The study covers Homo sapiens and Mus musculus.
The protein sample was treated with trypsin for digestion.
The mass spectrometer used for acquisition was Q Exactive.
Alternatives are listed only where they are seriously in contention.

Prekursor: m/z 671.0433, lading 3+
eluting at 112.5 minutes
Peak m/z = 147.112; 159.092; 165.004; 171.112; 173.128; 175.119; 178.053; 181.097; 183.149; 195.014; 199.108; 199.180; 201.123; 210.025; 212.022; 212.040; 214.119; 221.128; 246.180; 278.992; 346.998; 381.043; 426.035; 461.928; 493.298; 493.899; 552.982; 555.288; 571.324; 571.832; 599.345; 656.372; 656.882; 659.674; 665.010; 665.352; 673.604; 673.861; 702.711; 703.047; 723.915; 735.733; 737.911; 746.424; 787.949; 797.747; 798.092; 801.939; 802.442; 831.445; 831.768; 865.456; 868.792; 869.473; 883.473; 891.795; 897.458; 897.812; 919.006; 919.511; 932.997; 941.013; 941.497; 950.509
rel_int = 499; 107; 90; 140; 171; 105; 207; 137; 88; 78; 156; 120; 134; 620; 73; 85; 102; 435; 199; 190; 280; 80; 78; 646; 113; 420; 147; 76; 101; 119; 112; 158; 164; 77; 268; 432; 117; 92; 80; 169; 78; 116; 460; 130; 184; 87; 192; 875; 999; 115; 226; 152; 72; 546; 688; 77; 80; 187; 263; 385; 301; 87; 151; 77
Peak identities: 147.112 y1, 173.128 a2, 201.123 b2, 246.180 y2, 571.324 b10^2+, 656.372 b12^2+, 737.911 b13^2+, 801.939 b14^2+, 802.442 b14^2+ M+1, 883.473 b15^2+, 932.997 b16^2+, 941.013 y16-17^2+
Assignment: ISVFRPGLRDVAYQYVK
Reliability: 90%
Could also be: none in contention
Modified residues: none
Chemical formula: C94H147N25O24
Theoretical neutral mass: 2010.1051 Da
Mass error: +1.5 ppm
Measured neutral mass: 2010.108 Da
Order not shown by the fragments: I1-S2, V3-D10, V11-A12